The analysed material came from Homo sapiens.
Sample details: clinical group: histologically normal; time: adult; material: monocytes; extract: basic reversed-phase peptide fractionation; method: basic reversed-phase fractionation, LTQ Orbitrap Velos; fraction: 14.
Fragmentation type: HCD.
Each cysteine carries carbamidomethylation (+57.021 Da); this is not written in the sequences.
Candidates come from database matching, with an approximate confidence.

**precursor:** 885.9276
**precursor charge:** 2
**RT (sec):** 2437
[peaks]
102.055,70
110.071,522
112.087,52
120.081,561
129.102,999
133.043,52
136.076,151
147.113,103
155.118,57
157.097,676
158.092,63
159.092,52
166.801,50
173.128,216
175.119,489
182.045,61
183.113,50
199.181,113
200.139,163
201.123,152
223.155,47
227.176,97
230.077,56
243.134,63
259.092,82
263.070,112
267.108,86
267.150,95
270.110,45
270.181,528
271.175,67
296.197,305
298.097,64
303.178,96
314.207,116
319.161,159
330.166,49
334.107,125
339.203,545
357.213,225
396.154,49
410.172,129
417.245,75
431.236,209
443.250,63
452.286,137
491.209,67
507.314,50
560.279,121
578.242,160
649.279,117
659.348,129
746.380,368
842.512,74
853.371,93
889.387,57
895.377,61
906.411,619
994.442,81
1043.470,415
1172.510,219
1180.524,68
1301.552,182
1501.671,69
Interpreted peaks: [(175.119, "y1"), (303.178, "y2"), (431.236, "y3"), (560.279, "y4"), (659.348, "y5"), (746.380, "y6"), (906.411, "y7"), (1043.470, "y8"), (1172.510, "y9"), (1301.552, "y10"), (1501.671, "y12"), (157.097, "b1"), (270.181, "b2"), (357.213, "b3"), (158.092, "y1-NH3"), (889.387, "y7-NH3"), (578.242, "y9-NH3²⁺"), (339.203, "b3-H2O"), (452.286, "b4-H2O"), (129.102, "a1"), (173.128, "internal-LS-CO"), (183.113, "internal-LS-H2O"), (201.123, "internal-LS"), (243.134, "internal-IE"), (259.092, "internal-EE"), (267.108, "internal-EH"), (296.197, "internal-LSI-H2O"), (298.097, "internal-HC"), (314.207, "internal-LSI"), (330.166, "internal-SIE"), (396.154, "internal-EEH"), (443.250, "internal-LSIE"), (102.055, "immonium E"), (110.071, "immonium H"), (112.087, "immonium R-NH3"), (133.043, "immonium C(cam)")]
Candidate sequences: {"[+43.0058]-ILSIEEHCSVEQQR": 0.99}
Modified residues: carbamylation on the N-terminus | Matched intensity: 74% | Protein match: 1-phosphatidylinositol 4,5-bisphosphate phosphodiesterase gamma-2 (PLCG2, P16885) | Location: 402-415 | Protein's organism: Homo sapiens | Observed mass: 1769.841 Da | Order taken from the database: none